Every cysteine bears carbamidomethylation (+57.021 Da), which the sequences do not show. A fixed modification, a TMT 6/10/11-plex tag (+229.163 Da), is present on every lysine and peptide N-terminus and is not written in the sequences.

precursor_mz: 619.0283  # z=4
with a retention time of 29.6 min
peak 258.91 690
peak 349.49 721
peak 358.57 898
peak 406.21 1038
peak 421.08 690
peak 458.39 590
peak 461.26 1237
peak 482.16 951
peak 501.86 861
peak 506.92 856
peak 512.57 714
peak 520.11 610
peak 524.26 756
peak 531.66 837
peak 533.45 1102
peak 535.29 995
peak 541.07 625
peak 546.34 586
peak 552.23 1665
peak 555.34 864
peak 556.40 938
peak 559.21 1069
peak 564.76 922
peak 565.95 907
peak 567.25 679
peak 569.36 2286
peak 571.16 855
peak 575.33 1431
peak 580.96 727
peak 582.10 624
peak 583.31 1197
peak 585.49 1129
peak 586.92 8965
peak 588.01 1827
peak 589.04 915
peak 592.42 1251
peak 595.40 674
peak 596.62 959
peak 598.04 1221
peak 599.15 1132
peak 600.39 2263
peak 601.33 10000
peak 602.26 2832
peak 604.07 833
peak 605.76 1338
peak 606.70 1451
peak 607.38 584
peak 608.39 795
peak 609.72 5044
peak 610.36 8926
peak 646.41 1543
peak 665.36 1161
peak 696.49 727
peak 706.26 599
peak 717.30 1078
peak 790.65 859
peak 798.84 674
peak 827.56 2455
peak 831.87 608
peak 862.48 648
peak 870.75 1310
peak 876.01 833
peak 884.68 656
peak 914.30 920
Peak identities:
- 482.16: y4
- 569.36: y5 +S
- 706.26: y6 +H
- 609.72: y12^2
- 717.30: y14^2 +SQ
- 798.84: y15^2 +Y
- 827.56: y16^2 +G
- 914.30: y18^2 +SS
- 461.26: b3 +SGS
- 646.41: b5 +GQ
- 884.68: b17^2
- 552.23: y16^3 or y5-NH3
First choice: SGSGQSSGYSQHGSGSSHSSGYR, secure
Molecular formula: C96[13C]4H150N33[15N]O40; Monoisotopic mass: 2472.0853 Da; Error: -0.5 ppm; Share of listed intensity explained: 20%; Bond coverage: 9 of 22; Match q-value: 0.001; From protein: Hornerin (HRNR, Q86YZ3); Residues: 705-727; Observed mass: 2472.084 Da; Residues the ladder does not order: S1-S3, G4-Q5, S10-Q11, H12-S17, S20-R23

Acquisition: Sample source (organism): Homo sapiens. Protease used: trypsin. Peptides were fragmented with CID and the spectra were recorded on Orbitrap Fusion. Fragment m/z values are accurate only to about 0.5.